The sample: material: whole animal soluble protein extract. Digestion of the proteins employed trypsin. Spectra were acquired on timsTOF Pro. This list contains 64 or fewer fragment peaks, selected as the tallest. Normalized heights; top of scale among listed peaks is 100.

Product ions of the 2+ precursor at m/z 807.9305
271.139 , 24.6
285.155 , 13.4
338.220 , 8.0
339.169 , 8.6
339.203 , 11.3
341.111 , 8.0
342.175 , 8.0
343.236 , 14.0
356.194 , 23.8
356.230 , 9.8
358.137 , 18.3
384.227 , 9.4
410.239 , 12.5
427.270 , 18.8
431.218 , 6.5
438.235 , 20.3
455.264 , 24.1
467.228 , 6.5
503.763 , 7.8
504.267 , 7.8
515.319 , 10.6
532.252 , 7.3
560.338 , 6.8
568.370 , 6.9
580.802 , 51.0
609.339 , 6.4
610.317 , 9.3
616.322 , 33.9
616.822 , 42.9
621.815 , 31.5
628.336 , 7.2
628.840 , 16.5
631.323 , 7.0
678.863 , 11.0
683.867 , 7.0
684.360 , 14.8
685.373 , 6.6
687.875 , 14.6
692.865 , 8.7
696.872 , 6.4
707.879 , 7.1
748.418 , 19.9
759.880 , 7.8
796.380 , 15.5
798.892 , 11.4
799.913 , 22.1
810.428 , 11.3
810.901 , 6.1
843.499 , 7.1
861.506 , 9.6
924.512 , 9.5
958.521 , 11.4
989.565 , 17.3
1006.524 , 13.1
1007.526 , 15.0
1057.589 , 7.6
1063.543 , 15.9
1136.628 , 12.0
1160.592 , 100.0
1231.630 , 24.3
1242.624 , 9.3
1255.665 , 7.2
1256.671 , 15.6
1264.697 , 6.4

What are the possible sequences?
VNGIAPGPIADTAGFSK (firm, 99%)

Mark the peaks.
271.14 b3, 285.16 int. NGI, 339.20 int. GIAP, 356.19 int. NGIA, 356.23 a4, 384.23 b4, 427.27 a5, 438.24 y4, 455.26 b5, 503.76 y10^2, 504.27 y10^2 13C, 580.80 y12^2, 609.34 b7, 610.32 y6, 616.32 y13^2, 616.82 y13^2 13C, 692.87 y15-NH3^2, 796.38 y8, 1006.52 y10, 1007.53 y10 13C, 1063.54 y11, 1160.59 y12, 1231.63 y13

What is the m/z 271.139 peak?
m/z 271.139: b3, the first 3 residues (VNG), charge 1+.

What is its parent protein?
Peroxisomal 2,4-dienoyl-CoA reductase [(3E)-enoyl-CoA-producing] (KXQ929_LOCUS31254, A0A819RMW5, Adineta steineri), residues 206 to 222 (not unique: other genes encoding it, 6).

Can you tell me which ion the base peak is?
The signal at m/z 1160.592 corresponds to y12, namely the last 12 residues (PGPIADTAGFSK), charge 1+.

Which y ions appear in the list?
y4, y6, y8, y10, y11, y12 and y13.